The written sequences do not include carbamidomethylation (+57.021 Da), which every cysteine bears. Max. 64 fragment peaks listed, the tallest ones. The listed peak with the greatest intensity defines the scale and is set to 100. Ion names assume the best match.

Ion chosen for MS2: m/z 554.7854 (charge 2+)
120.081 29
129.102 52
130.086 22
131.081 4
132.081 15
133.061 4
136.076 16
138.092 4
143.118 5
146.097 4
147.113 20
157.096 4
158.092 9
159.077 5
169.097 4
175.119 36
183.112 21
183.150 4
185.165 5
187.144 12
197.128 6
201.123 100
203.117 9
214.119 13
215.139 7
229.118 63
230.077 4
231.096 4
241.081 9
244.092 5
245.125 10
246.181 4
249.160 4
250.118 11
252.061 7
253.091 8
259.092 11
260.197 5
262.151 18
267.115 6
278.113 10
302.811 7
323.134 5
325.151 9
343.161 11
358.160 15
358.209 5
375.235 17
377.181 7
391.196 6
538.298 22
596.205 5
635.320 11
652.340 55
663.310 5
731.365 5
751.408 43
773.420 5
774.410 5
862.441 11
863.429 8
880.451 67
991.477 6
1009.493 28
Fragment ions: 175.119 (y1), 262.151 (y2), 375.235 (y3), 538.298 (y4), 652.340 (y5), 751.408 (y6), 880.451 (y7), 1009.493 (y8), 229.118 (b2), 358.160 (b3), 158.092 (y1-NH3), 245.125 (y2-NH3), 358.209 (y3-NH3), 635.320 (y5-NH3), 862.441 (y7-H2O), 863.429 (y7-NH3), 991.477 (y8-H2O), 201.123 (a2), 214.119 (internal VN), 231.096 (internal EE-CO), 241.081 (internal EE-H2O), 250.118 (internal NY-CO), 259.092 (internal EE), 278.113 (internal NY), 325.151 (internal EVN-H2O), 343.161 (internal EVN), 377.181 (internal VNY), 391.196 (internal NYL), 136.076 (immonium Y)
Peptide: VEEVNYLSR
ID confidence: 0.99
Runners-up: none in contention
Calculated mass: 1107.5560 Da | Precursor mass error: +0.2 ppm | Share of listed intensity explained: 67% | Bond coverage: 8 of 8 | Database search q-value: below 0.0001 | Protein: Cell division protein FtsX (ftsX, B4EX06) | Organism: Proteus mirabilis | Neutral mass: 1107.556 Da | Order not shown by the fragments: none

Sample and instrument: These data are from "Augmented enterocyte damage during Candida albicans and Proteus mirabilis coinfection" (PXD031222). The study's record names Candida albicans and Proteus mirabilis HI4320. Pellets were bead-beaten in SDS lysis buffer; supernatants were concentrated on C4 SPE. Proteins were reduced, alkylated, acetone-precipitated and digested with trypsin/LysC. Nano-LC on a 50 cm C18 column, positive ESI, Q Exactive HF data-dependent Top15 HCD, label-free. Recorded for this sample: strain: HI4320; medium: KBM cell culture medium; treatment: none (unconditioned medium); time: 5 h. The peptides come from proteins digested with trypsin. Note that the instrument was Q Exactive HF.